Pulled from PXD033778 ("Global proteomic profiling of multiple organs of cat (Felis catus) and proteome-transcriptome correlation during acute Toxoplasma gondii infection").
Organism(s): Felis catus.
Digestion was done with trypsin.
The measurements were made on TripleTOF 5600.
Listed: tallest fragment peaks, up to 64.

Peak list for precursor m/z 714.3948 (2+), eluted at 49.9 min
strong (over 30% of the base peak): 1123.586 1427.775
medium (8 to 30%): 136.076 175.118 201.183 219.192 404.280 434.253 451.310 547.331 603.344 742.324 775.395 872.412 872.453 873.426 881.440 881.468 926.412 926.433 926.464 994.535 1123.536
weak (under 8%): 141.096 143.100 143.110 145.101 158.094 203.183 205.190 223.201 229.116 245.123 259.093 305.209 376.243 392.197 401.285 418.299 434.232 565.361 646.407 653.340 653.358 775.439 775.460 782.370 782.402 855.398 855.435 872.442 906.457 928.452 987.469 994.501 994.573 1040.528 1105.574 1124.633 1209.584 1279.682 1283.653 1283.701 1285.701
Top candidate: [+304.2054]-EIVEMLFSR (confidence 99%)
PTMs: an iTRAQ 8-plex tag on the N-terminus | Theoretical neutral mass: 1426.7797 Da | Precursor mass error: -3.3 ppm | Share of listed intensity explained: 34% | Cleavages seen: 5 of 8 | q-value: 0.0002 | Protein match: Ski2 like RNA helicase (SKIV2L, A0ABI7YWR9) | Precursor neutral mass: 1426.775 Da | Order not shown by the fragments: M5-S8
Ions assigned:
p 1427.775
b1 434.253
y8 994.535
y1 175.118
b2 547.331
y7 881.468
cleaved tag 305.209
y5 653.340
b4 775.460
y2-NH3 245.123
y1-NH3 158.094
y3-NH3 392.197
b3 646.407